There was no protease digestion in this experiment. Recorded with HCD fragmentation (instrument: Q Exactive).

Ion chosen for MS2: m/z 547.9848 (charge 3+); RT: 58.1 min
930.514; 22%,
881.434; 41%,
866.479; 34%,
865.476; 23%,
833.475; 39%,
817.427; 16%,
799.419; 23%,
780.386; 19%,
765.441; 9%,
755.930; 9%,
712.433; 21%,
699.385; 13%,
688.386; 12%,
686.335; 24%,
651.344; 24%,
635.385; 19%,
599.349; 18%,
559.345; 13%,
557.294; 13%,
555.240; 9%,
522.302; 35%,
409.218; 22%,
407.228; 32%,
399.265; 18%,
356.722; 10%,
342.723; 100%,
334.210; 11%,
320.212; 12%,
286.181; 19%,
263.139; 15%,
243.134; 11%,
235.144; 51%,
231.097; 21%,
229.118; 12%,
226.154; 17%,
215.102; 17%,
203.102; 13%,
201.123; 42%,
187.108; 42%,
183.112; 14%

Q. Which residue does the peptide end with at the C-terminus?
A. Leucine or isoleucine, written L/I.

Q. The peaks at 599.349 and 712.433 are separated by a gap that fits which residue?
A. The match is leucine or isoleucine (L/I): gap 113.084, residue mass 113.084.

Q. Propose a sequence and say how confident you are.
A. DKKNIILEEGKEIL
Reliability: 99%

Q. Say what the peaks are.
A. y5 = 559.35; y6 = 688.39; y7 = 817.43; y7(2+) = 409.22; y8 = 930.51; y9(2+) = 522.30; b5 = 599.35; b6 = 712.43; b6(2+) = 356.72; b12(2+) = 699.39; b13(2+) = 755.93; y7-H2O = 799.42

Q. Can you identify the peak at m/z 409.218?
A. The identity of the m/z 409.218 peak is y7(2+): the last 7 residues (EEGKEIL), charge 2+.

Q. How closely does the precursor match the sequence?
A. m/z (calc) = 547.9856; error = -1.4 ppm.

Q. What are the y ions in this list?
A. y5, y6, y7, y8 and y9.